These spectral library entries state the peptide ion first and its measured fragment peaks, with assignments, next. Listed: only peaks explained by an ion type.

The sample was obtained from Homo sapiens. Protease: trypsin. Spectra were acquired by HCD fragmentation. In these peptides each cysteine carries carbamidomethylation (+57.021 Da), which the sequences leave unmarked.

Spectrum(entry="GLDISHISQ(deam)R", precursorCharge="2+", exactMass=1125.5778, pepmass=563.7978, ms2={143.1181: (38, "a2"), 171.1131: (26, "b2"), 175.1194: (17, "y1"), 201.1233: (23, "internal IS"), 225.0964: (5, "internal SH"), 229.1185: (5, "internal LD"), 251.1495: (5, "internal HI"), 286.1396: (50, "b3"), 321.1724: (8, "y5^2"), 338.1797: (4, "internal ISH"), 364.6877: (6, "y6^2"), 391.1930: (25, "y3"), 421.2286: (6, "y7^2"), 478.7433: (8, "y8^2"), 504.2781: (35, "y4"), 641.3348: (50, "y5"), 728.3679: (100, "y6"), 841.4526: (19, "y7"), 956.4801: (37, "y8")})
Assignment confidence: near certain

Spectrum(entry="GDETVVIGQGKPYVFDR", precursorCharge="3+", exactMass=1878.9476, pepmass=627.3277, ms2={145.0619: (8, "a2"), 173.0569: (25, "b2"), 175.1202: (17, "y1"), 185.1661: (12, "internal VI-CO"), 186.1250: (14, "internal GK"), 201.1250: (8, "internal TV"), 213.0882: (12, "internal ET-H2O"), 213.1605: (6, "internal VI"), 231.0984: (8, "internal ET"), 302.0998: (10, "b3"), 385.1373: (22, "b4-H2O"), 398.7074: (8, "y6^2"), 403.1490: (9, "b4"), 437.2166: (7, "y3"), 484.2072: (18, "b5-H2O"), 502.2188: (8, "b5"), 518.2711: (10, "y4-H2O"), 536.2844: (7, "y4"), 583.2757: (6, "b6-H2O"), 583.8053: (46, "y10^2"), 640.3474: (46, "y11^2"), 681.3364: (12, "y5-H2O"), 689.8821: (63, "y12^2"), 739.4167: (26, "y13^2"), 789.9396: (14, "y14^2"), 790.4428: (15, "y14^2 iso1"), 796.4041: (100, "y6"), 924.4977: (6, "y7"), 981.5245: (25, "y8"), 1166.6045: (20, "y10"), 1279.6881: (7, "y11")})
Assignment confidence: near certain

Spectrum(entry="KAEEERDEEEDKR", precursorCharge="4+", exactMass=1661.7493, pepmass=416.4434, ms2={102.0554: (68, "E immonium"), 143.5972: (24, "y2-NH3^2"), 173.0926: (46, "internal AE-CO"), 175.1189: (62, "y1"), 201.0867: (12, "internal AE"), 209.6239: (36, "y3^2"), 265.1407: (10, "y4-H2O^2"), 303.2137: (100, "y2"), 402.5168: (14, "y9^3"), 412.1872: (73, "prec-NH3^4"), 412.4378: (51, "prec-NH3^4 iso1"), 418.2427: (10, "y3"), 512.2239: (22, "y12^3"), 547.2843: (10, "y4"), 603.2708: (12, "y9^2"), 658.7907: (10, "y10-H2O^2"), 659.2806: (10, "y10-NH3^2"), 667.7922: (28, "y10^2"), 668.2910: (36, "y10^2 iso1"), 723.8085: (10, "y11-NH3^2"), 732.3128: (36, "y11^2")})
Assignment confidence: near certain

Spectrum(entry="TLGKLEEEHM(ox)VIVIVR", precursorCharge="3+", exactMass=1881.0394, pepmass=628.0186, ms2={110.0713: (11, "H immonium"), 175.1184: (14, "y1"), 186.1230: (24, "internal GK"), 187.1434: (100, "a2"), 215.1383: (25, "b2"), 383.2276: (50, "b4-NH3"), 387.2693: (10, "y3"), 459.7973: (6, "y8-CH4SO^2"), 486.3374: (23, "y4"), 491.7949: (9, "y8^2"), 513.3380: (6, "b5"), 519.2632: (18, "b9^2"), 556.6412: (19, "y14^3"), 592.7817: (14, "b10^2"), 599.4222: (35, "y5"), 606.6858: (35, "prec-CH4SO^3"), 622.0132: (9, "prec-H2O^3"), 653.3603: (7, "y11-CH4SO^2"), 685.3600: (10, "y11^2"), 698.4886: (36, "y6"), 709.8999: (17, "y12-CH4SO^2"), 741.9002: (35, "y12^2"), 781.5259: (21, "y7-CH4SO"), 802.4586: (45, "y14-CH4SO^2"), 834.4579: (54, "y14^2"), 845.5255: (14, "y7"), 900.4678: (9, "b8"), 918.5807: (6, "y8-CH4SO")})
Assignment confidence: near certain

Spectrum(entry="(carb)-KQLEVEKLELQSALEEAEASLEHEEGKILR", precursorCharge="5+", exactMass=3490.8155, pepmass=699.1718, ms2={173.0910: (13, "internal EA-CO"), 175.1177: (14, "y1"), 201.0858: (21, "internal EA"), 215.1377: (10, "internal LE-CO"), 242.1483: (14, "internal QL"), 243.1321: (21, "internal LE"), 259.0912: (15, "internal EE"), 401.2851: (12, "y3"), 413.2473: (13, "b3"), 491.2740: (44, "y8^2"), 542.2891: (12, "b4"), 546.7888: (13, "y9-H2O^2"), 555.7936: (22, "y9^2"), 570.8145: (11, "b9^2"), 586.3981: (15, "y5"), 612.3359: (23, "y10^2"), 641.3590: (14, "b5"), 655.8526: (72, "y11^2"), 682.3639: (10, "y12-H2O^2"), 691.3707: (100, "y12^2"), 715.4404: (23, "y6"), 725.8928: (20, "b12-H2O^2"), 734.9008: (10, "b12^2"), 746.8873: (24, "y13-H2O^2"), 755.8914: (62, "y13^2"), 761.4117: (14, "b13-H2O^2"), 761.9092: (16, "b13-NH3^2"), 770.4171: (15, "b13^2"), 791.4095: (81, "y14^2"), 844.4838: (39, "y7"), 846.9238: (22, "y15-H2O^2"), 855.9308: (52, "y15^2"), 911.4465: (20, "y16-H2O^2"), 920.4518: (46, "y16^2"), 976.9949: (18, "y17^2"), 981.5413: (42, "y8"), 1110.5864: (26, "y9"), 1310.6913: (9, "y11")})
Assignment confidence: near certain

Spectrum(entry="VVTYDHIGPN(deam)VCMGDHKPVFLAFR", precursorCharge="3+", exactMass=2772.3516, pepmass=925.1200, ms2={110.0720: (12, "H immonium"), 171.1497: (12, "a2"), 175.1195: (7, "y1"), 199.1448: (11, "b2"), 266.1619: (9, "internal HK"), 282.1818: (5, "b3-H2O"), 300.1928: (6, "b3"), 380.1462: (6, "internal TYD"), 517.2053: (6, "internal TYDH"), 557.8326: (14, "y9^2"), 653.3807: (7, "y5"), 687.3461: (10, "a6"), 715.3430: (23, "b6"), 800.4359: (5, "a7"), 828.4277: (21, "b7"), 849.5007: (100, "y7"), 859.0850: (11, "y22^3"), 885.4486: (8, "b8"), 919.1285: (11, "prec-H2O^3"), 944.9704: (7, "y16^2"), 962.9412: (16, "b17^2"), 964.9734: (5, "y17-NH3^2"), 973.4780: (40, "y17^2"), 977.5963: (13, "y8"), 1030.0212: (12, "y18^2"), 1098.5564: (8, "y19^2"), 1114.6595: (10, "y9"), 1156.0642: (5, "y20^2"), 1288.1255: (7, "y22^2"), 1659.7227: (7, "b15")})
Assignment confidence: very likely